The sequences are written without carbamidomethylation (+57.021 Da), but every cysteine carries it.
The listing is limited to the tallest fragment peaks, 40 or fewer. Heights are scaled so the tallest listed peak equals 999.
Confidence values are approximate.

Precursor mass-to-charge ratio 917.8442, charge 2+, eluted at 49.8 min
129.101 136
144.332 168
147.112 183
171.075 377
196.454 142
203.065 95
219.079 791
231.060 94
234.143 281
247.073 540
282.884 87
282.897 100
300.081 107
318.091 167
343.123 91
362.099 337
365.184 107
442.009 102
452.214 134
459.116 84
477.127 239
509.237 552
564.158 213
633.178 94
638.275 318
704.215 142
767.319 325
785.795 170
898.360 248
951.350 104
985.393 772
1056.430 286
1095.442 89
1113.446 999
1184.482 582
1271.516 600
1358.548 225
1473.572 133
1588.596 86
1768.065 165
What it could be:
1) DMDDSSAGASMEEGSMSK (confident, 99%)
Mods: none; Elemental formula: C68H111N19O34S3; Share of listed intensity explained: 87%; Backbone bonds with an ion: 16 of 17; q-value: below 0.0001; Source protein: SWI/SNF related, matrix associated, actin dependent regulator of chromatin subfamily c member 2 (smarcc1a, A0A671UVZ3); Protein's organism: Sparus aurata; Residues whose order the peaks leave open: D1-M2
Fragment assignments: 129.101 (y1-H2O) | 147.112 (y1) | 203.065 (int DS) | 219.079 (a2) | 231.060 (int DD) | 234.143 (y2) | 247.073 (b2) | 300.081 (int DDS-H2O) | 318.091 (int DDS) | 362.099 (b3) | 365.184 (y3) | 452.214 (y4) | 459.116 (b4-H2O) | 477.127 (b4) | 509.237 (y5) | 564.158 (b5) | 633.178 (b6-H2O) | 638.275 (y6) | 704.215 (b7-H2O) | 767.319 (y7) | 785.795 (y16-H2O 2+) | 898.360 (y8) | 985.393 (y9) | 1056.430 (y10) | 1095.442 (y11-H2O) | 1113.446 (y11) | 1184.482 (y12) | 1271.516 (y13) | 1358.548 (y14) | 1473.572 (y15) | 1588.596 (y16)

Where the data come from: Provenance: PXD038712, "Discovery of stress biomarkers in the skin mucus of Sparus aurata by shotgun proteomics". Taxon: Sparus aurata. The sample: material: skin mucus; treatment: hypoxia. The protein sample was treated with trypsin for digestion. Acquired on Q Exactive.